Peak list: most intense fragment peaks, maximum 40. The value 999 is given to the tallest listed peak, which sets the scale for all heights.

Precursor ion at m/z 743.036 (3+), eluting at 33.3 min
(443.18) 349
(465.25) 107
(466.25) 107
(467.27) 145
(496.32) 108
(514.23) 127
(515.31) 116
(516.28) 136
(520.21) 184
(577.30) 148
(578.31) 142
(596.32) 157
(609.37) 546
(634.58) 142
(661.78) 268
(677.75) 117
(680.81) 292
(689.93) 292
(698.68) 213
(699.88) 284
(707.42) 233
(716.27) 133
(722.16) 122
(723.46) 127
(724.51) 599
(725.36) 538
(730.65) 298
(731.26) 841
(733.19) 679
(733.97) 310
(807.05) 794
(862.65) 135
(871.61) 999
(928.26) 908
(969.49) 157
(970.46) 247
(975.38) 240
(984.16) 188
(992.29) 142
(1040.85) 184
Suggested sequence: FIVPSATDQ[Deamidated]DLQ[Deamidated]EFSRMLK - 35% / FIVPSATDQDLQ[Deamidated]EFSR[Deamidated]MLK - 10% / another sequence or form - 55%
Same sequence; the site is what is uncertain.
Precursor neutral mass: 2226.086 Da
Fragment assignments, taking the likeliest candidate: 577.30 = y(9)^2; 634.58 = y(10)^2 or y(5); 716.27 = b(7); 807.05 = y(13)^2; 984.16 = y(17)^2; 1040.85 = y(18)^2 or b(18)^2

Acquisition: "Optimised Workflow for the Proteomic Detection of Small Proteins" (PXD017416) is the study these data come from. The analysed material came from Bacillus subtilis subsp. subtilis str. 168. Sample details: strain: 168 trp+; material: cells (intracellular proteins); extract: Lys-C digest; method: LTQ Orbitrap Elite, CID. The fragmentation method was CID. The fragment scans are low resolution (about ±0.5 m/z).